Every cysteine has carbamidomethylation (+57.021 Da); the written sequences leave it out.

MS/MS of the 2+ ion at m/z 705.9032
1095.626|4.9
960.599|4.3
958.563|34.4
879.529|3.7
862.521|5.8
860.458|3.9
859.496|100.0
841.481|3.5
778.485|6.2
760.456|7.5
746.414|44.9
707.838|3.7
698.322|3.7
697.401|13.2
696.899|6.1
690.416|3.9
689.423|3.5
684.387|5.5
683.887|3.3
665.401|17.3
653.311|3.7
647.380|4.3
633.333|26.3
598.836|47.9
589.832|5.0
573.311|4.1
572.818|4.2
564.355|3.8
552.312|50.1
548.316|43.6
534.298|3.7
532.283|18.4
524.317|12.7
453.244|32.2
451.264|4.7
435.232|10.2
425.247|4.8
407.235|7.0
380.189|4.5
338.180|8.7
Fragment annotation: y6 532.283, y7 +T 633.333, y8 +L 746.414, y9 +I 859.496, y10 +V 958.563, y11 +H 1095.626, y11++ 548.316, y12++ +T 598.836, b4 453.244, b5 +V 552.312, b6 +I 665.401, b7 +L 778.485, b8 +T 879.529, y9-H2O 841.481, y12-H2O++ 589.832, b4-H2O 435.232, b5-H2O 534.298, b6-H2O 647.380, a4 425.247, a5 524.317, precursor-H2O++ 696.899, precursor-NH3++ 697.401, internal-THV 338.180, internal-ITHV 451.264
Proposed sequence: TITHVILTGGVGSR (secure)
Mods: none | Share of listed intensity explained: 88% | Precursor neutral mass: 1409.792 Da | Residues whose order the peaks leave open: T1-I2, G9-R14

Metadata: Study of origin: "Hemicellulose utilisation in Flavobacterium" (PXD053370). Sampled organism(s): Flavobacterium sp. F52. Experimental condition: material: whole cells; medium: minimal A medium with glucose. The peptides come from proteins digested with trypsin. Recorded on Orbitrap Fusion.